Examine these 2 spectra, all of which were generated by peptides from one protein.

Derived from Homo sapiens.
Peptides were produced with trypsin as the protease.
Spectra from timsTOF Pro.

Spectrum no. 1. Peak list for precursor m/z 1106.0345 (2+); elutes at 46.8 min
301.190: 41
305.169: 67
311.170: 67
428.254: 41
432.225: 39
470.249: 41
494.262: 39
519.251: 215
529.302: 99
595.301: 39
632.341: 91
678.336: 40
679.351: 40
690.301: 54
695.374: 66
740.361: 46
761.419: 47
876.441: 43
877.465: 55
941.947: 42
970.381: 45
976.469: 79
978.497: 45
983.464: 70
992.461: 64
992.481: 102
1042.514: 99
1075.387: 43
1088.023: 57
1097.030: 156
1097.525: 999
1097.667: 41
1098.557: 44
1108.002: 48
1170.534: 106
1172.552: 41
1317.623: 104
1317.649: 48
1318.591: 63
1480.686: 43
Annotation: 1097.525 precursor-NH3^2; 519.251 y4; 1097.030 precursor-H2O^2; 1170.534 y10; 1317.623 y11; 992.481 y17^2; 529.302 b5; 632.341 y5; 976.469 y8; 983.464 y17-H2O^2; 311.170 b3-H2O; 1098.557 b10; 1480.686 y12; 876.441 b8-H2O; 941.947 y16^2; 428.254 b4; 301.190 a3; 432.225 y3
Candidate: QVTVTTTYFGHSEQISQER
Chance of being right: 0.99
Also possible: none close

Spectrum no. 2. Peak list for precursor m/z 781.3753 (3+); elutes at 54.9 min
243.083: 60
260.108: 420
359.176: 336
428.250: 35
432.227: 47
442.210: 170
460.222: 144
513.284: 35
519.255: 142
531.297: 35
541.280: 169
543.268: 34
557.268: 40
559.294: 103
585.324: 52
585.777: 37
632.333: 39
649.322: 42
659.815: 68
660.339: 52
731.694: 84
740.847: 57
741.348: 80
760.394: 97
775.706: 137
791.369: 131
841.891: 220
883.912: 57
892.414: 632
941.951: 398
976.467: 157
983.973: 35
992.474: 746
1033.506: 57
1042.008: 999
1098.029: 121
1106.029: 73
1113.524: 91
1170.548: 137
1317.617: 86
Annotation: 1042.008 y18^2; 992.474 y17^2; 892.414 y15^2; 260.108 b2; 941.951 y16^2; 359.176 b3; 841.891 y14^2; 442.210 b4-H2O; 541.280 b5-H2O; 976.467 y8; 460.222 b4; 519.255 y4; 1170.548 y10; 775.706 precursor-NH3^3; 791.369 y13^2; 559.294 b5; 760.394 y6; 1113.524 y9; 1317.617 y11; 741.348 y12^2 isotope; 1106.029 y19^2; 243.083 b2-NH3; 740.847 y12^2; 883.912 y15-NH3^2; 1033.506 y18-NH3^2; 660.339 b6; 432.227 a4; 557.268 y9^2; 632.333 y5; 585.777 y10^2; 428.250 internal QVTV; 531.297 a5
Candidate: MQVTVTTTYFGHSEQISQER
Chance of being right: 0.99
Also possible: none close

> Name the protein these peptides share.
Transmembrane protein 106B (TMEM106B, Q9NUM4).

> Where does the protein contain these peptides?
MQVTVTTTYFGHSEQISQER (228-247), QVTVTTTYFGHSEQISQER (229-247).

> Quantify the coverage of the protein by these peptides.
Coverage by residue: 20 of 274 (7%).